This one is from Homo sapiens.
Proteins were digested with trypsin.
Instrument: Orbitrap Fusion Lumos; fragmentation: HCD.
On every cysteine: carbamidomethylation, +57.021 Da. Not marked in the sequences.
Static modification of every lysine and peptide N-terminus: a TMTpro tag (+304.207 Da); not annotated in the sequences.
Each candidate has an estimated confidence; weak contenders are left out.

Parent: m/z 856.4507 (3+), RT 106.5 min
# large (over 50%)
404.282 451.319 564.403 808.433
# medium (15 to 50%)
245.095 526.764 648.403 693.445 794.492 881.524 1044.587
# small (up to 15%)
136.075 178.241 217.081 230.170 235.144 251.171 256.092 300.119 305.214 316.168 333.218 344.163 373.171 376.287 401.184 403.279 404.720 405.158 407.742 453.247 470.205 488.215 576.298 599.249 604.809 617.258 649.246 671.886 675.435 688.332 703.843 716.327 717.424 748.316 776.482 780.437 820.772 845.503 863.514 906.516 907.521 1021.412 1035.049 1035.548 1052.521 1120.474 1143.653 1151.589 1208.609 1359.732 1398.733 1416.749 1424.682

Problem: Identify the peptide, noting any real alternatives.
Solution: VPFCPM[+15.9949]VGSEVYSTEIK (almost certain)

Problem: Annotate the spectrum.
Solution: 451.319: y1; 564.403: y2; 693.445: y3; 794.492: y4; 881.524: y5; 1044.587: y6; 1143.653: y7; 1359.732: y9; 1416.749: y10; 404.282: b1; 648.403: b3; 808.433: b4; 1052.521: b6; 1151.589: b7; 1208.609: b8; 1424.682: b10; 675.435: y3-H2O; 776.482: y4-H2O; 863.514: y5-H2O; 1398.733: y10-H2O; 376.287: a1; 780.437: a4; 217.081: internal-SE; 245.095: internal-PM[+15.9949]; 344.163: internal-PM[+15.9949]V; 373.171: internal-VGSE; 401.184: internal-PM[+15.9949]VG; 405.158: internal-PFC; 488.215: internal-PM[+15.9949]VGS; 617.258: internal-PM[+15.9949]VGSE; 649.246: internal-PFCPM[+15.9949]; 748.316: internal-PFCPM[+15.9949]V; 136.075: immonium Y; 305.214: intact tag

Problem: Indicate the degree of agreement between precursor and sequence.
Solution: Against the calculated m/z of 856.4509, the error is -0.2 ppm.

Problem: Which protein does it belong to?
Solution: RuvB-like 1 (RUVBL1, Q9Y265), residues 91 to 107.

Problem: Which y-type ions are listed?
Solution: y1, y2, y3, y4, y5, y6, y7, y9 and y10.